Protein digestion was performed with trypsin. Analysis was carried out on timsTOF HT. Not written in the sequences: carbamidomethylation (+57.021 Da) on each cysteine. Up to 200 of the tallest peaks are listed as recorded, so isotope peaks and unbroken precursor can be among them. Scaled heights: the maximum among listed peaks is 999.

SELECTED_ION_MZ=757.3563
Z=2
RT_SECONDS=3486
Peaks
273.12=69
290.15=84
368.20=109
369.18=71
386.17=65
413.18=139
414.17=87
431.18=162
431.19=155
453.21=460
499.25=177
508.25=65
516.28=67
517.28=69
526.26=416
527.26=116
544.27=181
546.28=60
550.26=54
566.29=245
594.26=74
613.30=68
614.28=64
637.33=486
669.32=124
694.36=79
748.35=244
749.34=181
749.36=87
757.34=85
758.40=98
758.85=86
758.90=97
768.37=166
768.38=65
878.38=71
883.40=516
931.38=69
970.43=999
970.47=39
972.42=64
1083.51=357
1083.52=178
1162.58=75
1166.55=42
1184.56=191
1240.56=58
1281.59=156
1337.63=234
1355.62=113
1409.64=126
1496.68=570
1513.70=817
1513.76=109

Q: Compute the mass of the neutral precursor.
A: Result 1512.698 Da; calc: (m/z − 1.00728) × 2.

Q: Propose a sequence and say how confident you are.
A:
#1 SAGNTLSDMAIYDR	0.99

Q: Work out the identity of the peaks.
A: 273.12 y2-NH3 | 290.15 y2 | 413.18 b5-H2O | 414.17 b5-NH3 | 431.18 b5 | 431.19 int DMAI | 453.21 y3 | 516.28 a6 | 526.26 b6-H2O | 544.27 b6 | 566.29 y4 | 613.30 b7-H2O | 614.28 b7-NH3 | 637.33 y5 | 669.32 y12-H2O++ | 748.35 precursor-H2O++ | 768.37 y6 | 883.40 y7 | 931.38 b10-NH3 | 970.43 y8 | 1083.51 y9 | 1166.55 y10-H2O | 1184.56 y10 | 1281.59 y11-NH3 | 1337.63 y12-H2O | 1355.62 y12 | 1409.64 y13-NH3

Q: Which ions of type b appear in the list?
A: b5 and b6.